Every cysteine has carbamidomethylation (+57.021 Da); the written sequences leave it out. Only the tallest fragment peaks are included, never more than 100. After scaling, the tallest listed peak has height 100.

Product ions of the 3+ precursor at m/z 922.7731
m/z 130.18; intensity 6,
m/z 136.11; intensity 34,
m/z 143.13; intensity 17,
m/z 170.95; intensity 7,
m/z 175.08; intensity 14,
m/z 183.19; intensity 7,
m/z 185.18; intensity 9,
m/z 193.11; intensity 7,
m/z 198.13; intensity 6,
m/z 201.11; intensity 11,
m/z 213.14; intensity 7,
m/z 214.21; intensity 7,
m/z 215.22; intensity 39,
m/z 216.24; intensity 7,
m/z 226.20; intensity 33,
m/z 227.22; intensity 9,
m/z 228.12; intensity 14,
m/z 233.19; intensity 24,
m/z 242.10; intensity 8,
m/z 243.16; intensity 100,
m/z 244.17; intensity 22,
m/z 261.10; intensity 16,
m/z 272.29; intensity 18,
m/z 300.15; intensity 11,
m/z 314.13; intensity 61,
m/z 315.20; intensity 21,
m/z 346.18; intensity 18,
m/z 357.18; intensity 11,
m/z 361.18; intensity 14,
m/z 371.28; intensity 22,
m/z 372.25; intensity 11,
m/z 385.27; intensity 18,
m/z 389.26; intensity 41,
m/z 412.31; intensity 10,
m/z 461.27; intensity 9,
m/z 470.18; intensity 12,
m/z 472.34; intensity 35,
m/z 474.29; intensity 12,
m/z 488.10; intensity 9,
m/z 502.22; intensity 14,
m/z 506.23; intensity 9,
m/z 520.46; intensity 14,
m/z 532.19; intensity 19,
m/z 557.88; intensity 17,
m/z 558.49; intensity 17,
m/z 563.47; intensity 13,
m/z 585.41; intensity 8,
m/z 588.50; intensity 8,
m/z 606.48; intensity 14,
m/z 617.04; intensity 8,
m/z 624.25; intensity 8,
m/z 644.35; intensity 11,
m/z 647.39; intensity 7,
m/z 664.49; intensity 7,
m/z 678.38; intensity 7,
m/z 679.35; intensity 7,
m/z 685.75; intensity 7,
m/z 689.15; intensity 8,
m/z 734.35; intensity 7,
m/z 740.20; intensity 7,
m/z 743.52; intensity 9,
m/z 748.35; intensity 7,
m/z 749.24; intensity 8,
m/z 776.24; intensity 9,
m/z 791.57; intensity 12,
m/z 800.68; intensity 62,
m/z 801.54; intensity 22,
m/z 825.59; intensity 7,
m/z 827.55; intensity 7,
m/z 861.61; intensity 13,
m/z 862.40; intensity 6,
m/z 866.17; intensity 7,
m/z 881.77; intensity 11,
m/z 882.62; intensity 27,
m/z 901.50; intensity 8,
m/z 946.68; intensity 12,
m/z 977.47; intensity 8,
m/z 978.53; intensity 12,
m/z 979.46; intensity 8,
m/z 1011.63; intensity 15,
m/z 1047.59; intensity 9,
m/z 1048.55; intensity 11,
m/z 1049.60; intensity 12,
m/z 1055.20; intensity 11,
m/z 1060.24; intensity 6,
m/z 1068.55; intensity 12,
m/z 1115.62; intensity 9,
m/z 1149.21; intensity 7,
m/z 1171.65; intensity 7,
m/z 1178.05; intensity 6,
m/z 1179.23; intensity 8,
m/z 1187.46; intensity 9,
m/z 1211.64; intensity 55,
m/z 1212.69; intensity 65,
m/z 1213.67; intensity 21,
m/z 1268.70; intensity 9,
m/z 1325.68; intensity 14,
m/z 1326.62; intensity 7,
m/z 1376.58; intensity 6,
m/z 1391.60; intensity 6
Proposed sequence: LEAVGYLEEYPQYPHGEFGDTVPR (confidence 0.99)
Modified residues: none
Calculated mass: 2765.2973 Da
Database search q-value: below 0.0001
Protein match: Formyl-CoA:oxalate CoA-transferase (frc, I7G1A9)
Precursor neutral mass: 2765.297 Da
Residues the ladder does not order: L1-E2, V4-G5, Y6-E8, P11-Y13, G16-F18, G19-D20
Identified fragments:
- Imm-Y, 136.11
- y1, 175.08
- a2, 215.22
- b2, 243.16
- y2, 272.29
- b3, 314.13
- y3, 371.28
- a4, 385.27
- b5, 470.18
- y4, 472.34
- y10(2+), 557.88
- y15(3+), 588.50
- y11(2+), 606.48
- y6, 644.35
- y7 or y14-H2O(2+), 791.57
- y14(2+), 800.68
- y16(2+), 946.68
- y9, 977.47
- y19(2+), 1149.21
- y11, 1211.64

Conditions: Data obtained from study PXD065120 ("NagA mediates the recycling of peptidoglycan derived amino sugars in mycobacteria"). The sample was taken from Mycolicibacterium smegmatis. Sample conditions: material: whole cells; medium: Middlebrook 7H9; time: mid-exponential phase (OD600 0.8); genotype: wild type. Enzymatic digestion was performed using trypsin. The data come from Orbitrap Fusion. Low-resolution MS/MS; allow 0.5 m/z on fragment masses.